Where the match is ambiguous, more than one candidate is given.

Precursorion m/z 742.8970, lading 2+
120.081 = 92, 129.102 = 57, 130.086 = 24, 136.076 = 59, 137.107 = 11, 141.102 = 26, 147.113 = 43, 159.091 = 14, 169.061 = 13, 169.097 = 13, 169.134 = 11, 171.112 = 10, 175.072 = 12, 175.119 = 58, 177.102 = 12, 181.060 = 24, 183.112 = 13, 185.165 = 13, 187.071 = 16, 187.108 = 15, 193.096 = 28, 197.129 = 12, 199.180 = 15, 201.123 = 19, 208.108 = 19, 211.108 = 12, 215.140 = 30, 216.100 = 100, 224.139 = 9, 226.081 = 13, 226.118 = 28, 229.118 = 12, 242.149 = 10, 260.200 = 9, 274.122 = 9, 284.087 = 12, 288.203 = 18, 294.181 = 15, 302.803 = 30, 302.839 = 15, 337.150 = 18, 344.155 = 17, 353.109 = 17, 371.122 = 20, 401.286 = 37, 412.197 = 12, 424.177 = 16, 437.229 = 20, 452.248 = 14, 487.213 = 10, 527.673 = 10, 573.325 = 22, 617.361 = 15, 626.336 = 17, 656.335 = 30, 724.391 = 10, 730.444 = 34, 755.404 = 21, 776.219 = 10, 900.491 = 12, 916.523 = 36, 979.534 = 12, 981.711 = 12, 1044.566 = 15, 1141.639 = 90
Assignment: SQQPQWLTDIIR (0.99)
Mods: none
Elemental formula: C66H105N19O20
Error: +0.8 ppm
Matched intensity: 30%
Cleavages seen: 8 of 11
Species: Proteus mirabilis
Observed mass: 1483.779 Da
Assignments: 216.100 = b2 | 1141.639 = y9 | 175.119 = y1 | 401.286 = y3 | 916.523 = y7 | 730.444 = y6 | 288.203 = y2 | 344.155 = b3 | 424.177 = b4-NH3 | 617.361 = y5 | 159.091 = imm(W) | 412.197 = internal-PQW

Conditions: Species listed for the study: Candida albicans and Proteus mirabilis HI4320. Conditions of this sample: strain: HI4320; medium: KBM cell culture medium; treatment: none (unconditioned medium); time: 5 h. The peptides come from proteins digested with trypsin. Instrument | Q Exactive HF.